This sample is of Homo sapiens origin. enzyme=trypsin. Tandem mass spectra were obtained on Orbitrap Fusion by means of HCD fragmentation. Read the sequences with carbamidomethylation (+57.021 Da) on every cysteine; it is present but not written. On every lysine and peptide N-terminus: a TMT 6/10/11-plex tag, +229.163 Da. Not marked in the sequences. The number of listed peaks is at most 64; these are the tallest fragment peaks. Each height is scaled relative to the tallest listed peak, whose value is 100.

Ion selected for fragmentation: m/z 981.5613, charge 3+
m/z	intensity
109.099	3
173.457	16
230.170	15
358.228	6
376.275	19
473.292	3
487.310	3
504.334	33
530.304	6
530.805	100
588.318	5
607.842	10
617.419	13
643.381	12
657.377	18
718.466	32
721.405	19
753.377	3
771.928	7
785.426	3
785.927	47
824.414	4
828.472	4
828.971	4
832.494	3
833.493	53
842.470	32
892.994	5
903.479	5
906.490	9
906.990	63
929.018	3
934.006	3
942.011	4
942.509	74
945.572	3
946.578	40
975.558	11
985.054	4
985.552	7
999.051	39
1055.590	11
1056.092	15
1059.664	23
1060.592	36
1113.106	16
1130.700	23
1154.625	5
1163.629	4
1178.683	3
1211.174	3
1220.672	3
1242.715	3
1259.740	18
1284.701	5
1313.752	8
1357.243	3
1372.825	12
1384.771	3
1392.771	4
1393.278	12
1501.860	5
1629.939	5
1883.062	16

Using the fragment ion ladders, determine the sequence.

In neutral form, the 3+ precursor at m/z 981.5613 has a mass of 2941.662 Da.

y series read C-terminus first; origin at water plus a proton (19.018):
y1 376.275: +357.257 = K(+229.16)
y2 504.334: +128.059 = Q
y3 617.419: +113.085 = L/I
y4 718.466: +101.047 = T
y5 833.493: +115.027 = D
y6 946.578: +113.085 = L/I
y7 1059.664: +113.086 = L/I
y8 1130.700: +71.036 = A
y9 1259.740: +129.040 = E
y10 1372.825: +113.085 = L/I
y11 1501.860: +129.035 = E
y ion 1883.062: +381.202 = a gap, not read here
From the last y ion to the whole peptide (MH+): 1059.61 = a gap, not read here

b ions in order from the N-terminus, measured from a proton (1.007):
b1 358.228: +357.221 = Q with the terminal +229.16
b3 588.318: +230.090 = a gap that could be E + T, or M + V
b4 945.572: +357.254 = K(+229.16)
b ion 1313.752: +368.180 = a gap, not read here

Given the precursor mass, the b ion at 945.572 and the y ion at 1883.062 break bonds that are 115.04 apart: D
Given the precursor mass, the b ion at 1313.752 and the y ion at 1883.062 break bonds that are 253.14 apart: a gap that could be P + R
Given the precursor mass, the b ion at 1313.752 and the y ion at 1501.860 break bonds that are 128.06 apart: Q

These singly charged ions give only part of the sequence: Q[230.090]KD[253.14]QELEALLDTLQK. Mass does not tell L from I, so L stands for either.

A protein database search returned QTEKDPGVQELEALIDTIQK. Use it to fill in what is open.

TE weighs 230.090, for the gap of 230.090.
PGV weighs 253.143, for the gap of 253.14.
Calculated mass 2941.658 Da; observed 2941.662 Da.

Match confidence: 0.99
Fragment annotation: 230.170 (intact tag) | 358.228 (b1) | 376.275 (y1) | 473.292 (b4(2+)) | 487.310 (y2-NH3) | 504.334 (y2) | 530.805 (b5(2+)) | 588.318 (b3) | 607.842 (b7(2+)) | 617.419 (y3) | 657.377 (b8(2+)) | 718.466 (y4) | 721.405 (b9(2+)) | 785.927 (b10(2+)) | 833.493 (y5) | 842.470 (b11(2+)) | 906.990 (b12(2+)) | 942.509 (b13(2+)) | 945.572 (b4) | 946.578 (y6) | 975.558 (prec-H2O(3+)) | 999.051 (b14(2+)) | 1055.590 (b15(2+)) | 1056.092 (b15(2+) isotope) | 1059.664 (y7) | 1113.106 (b16(2+)) | 1130.700 (y8) | 1154.625 (b17-H2O(2+)) | 1163.629 (b17(2+)) | 1211.174 (b18-H2O(2+)) | 1259.740 (y9) | 1284.701 (y19-NH3(2+)) | 1313.752 (b8) | 1372.825 (y10) | 1501.860 (y11) | 1629.939 (y12) | 1883.062 (y15)